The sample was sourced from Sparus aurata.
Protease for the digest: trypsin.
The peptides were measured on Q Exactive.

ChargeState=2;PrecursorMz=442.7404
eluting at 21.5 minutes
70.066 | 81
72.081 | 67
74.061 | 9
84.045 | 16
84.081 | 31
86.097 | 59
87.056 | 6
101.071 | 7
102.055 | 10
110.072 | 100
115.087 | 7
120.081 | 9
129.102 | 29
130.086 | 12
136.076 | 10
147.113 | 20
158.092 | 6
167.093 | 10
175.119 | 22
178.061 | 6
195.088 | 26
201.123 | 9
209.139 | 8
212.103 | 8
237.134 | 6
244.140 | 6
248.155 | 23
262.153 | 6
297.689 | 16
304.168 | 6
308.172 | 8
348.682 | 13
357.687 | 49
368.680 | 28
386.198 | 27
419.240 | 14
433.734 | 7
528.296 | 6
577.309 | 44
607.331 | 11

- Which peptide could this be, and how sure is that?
  IGHGTPFR
Assignment confidence: 0.99

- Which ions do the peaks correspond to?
  imm(H) 110.072; imm(P) 70.066; imm(L/I) 86.097; y6²⁺ 357.687; y5 577.309; y7²⁺ 386.198; int GH 195.088; y1 175.119; y3 419.240; y6-H2O²⁺ 348.682; int GH-CO 167.093; imm(T) 74.061; imm(F) 120.081; b3 308.172; p-H2O²⁺ 433.734; y1-NH3 158.092

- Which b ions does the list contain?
  b3.

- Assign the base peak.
  m/z 110.072: imm(H), the immonium ion of histidine.

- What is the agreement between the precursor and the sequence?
  Calculated m/z 442.7405 implies an error of -0.2 ppm.